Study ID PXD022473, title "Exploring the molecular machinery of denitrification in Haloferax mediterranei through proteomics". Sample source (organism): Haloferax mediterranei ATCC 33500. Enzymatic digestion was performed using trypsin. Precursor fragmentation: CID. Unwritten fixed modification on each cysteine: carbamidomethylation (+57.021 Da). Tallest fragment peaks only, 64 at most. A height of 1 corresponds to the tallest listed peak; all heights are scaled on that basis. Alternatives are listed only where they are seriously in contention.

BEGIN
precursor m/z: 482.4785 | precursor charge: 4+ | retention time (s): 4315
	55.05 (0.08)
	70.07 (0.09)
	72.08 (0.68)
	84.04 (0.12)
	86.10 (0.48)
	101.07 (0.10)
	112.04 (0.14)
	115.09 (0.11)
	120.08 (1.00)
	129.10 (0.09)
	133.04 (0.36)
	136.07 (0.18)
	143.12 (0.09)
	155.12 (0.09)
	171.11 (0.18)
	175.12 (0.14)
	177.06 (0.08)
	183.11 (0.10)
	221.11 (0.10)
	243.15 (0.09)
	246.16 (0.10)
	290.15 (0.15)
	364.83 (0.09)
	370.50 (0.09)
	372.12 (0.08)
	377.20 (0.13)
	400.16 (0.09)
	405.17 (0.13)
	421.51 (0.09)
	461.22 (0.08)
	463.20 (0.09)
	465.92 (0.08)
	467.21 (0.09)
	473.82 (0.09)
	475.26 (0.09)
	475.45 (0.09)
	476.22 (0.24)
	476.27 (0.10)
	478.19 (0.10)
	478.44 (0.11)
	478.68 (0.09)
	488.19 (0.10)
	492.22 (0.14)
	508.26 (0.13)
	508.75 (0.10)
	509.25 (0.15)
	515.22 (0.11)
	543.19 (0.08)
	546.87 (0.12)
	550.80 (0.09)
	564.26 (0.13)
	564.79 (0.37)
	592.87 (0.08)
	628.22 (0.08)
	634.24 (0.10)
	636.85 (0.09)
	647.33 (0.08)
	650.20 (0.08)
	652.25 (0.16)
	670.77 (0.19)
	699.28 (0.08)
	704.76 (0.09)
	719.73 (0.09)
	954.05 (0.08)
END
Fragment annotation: 70.07 imm P, 84.04 imm E-H2O, 86.10 imm L/I, 120.08 imm F, 133.04 imm C(cam), 175.12 y1, 246.16 y2, 377.20 y3, 400.16 y6²⁺, 492.22 y4, 508.26 b8²⁺, 564.79 b9²⁺, 634.24 y5-H2O, 652.25 y5
First choice: FQHKPFTEIFCDMAR 99%
Mods: only the fixed ones
Molecular formula: C87H127N23O23S2
Precursor mass error: -3.5 ppm
Explained intensity: 37%
Cleavages seen: 7 of 14
From protein: Electron transfer flavoprotein alpha subunit (etfA1, I3R858)
Residues: 236-250
Taxon: Haloferax mediterranei
Observed mass: 1925.885 Da
Order not shown by the fragments: F1-E8